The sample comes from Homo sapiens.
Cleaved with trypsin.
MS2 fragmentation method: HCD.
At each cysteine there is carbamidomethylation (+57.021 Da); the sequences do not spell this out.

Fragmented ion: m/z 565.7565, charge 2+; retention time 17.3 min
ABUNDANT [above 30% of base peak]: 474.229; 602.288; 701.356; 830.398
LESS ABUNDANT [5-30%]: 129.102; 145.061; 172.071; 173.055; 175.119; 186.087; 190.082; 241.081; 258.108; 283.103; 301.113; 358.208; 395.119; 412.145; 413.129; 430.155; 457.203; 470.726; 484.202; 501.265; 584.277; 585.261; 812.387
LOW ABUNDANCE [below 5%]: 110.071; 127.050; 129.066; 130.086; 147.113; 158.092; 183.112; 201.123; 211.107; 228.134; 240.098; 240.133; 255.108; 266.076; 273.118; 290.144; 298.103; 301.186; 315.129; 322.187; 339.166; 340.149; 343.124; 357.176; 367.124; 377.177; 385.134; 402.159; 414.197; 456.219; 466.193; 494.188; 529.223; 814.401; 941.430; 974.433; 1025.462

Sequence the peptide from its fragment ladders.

Precursor at m/z 565.7565 and 2+, hence neutral mass 1129.498 Da.

Start at 19.018 (water plus a proton) and follow the y series from the C-terminus:
y1 175.119: +156.101 = R
y2 290.144: +115.025 = D
y3 377.177: +87.033 = S
y4 474.229: +97.052 = P
y5 602.288: +128.059 = Q
y6 701.356: +99.068 = V
y7 830.398: +129.042 = E
Delta mass, final y ion to intact peptide (MH+): 300.11 = a mass that would fit H + Y, or N + W

b series from the N-terminal end, starting value H+ (1.007):
b2 173.055: +172.048 = a mass that would fit D + G
b3 301.113: +128.058 = Q
b4 430.155: +129.042 = E
b5 529.223: +99.068 = V

Sequence with mass gaps: <gap 172.048>QEVQPSDR.

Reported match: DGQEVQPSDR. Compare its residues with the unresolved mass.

172.048: DG, 172.048 by calculation
Total: 1129.500 Da calculated, 1129.498 Da from the precursor.

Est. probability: 0.99
Peaks accounted for:
474.229 → y4
701.356 → y6
830.398 → y7
602.288 → y5
175.119 → y1
301.113 → b3
585.261 → y5-NH3
430.155 → b4
457.203 → y4-NH3
173.055 → b2
283.103 → b3-H2O
584.277 → y5-H2O
470.726 → y8-H2O++
145.061 → a2
413.129 → b4-NH3
812.387 → y7-H2O
258.108 → int. QE
412.145 → b4-H2O
186.087 → int. GQ
377.177 → y3
315.129 → int. GQE
273.118 → a3
941.430 → y8-NH3
357.176 → int. QEV
339.166 → int. QEV-H2O
228.134 → int. VQ
414.197 → int. GQEV
529.223 → b5
456.219 → y4-H2O
402.159 → a4
158.092 → y1-NH3
290.144 → y2
240.098 → int. QE-H2O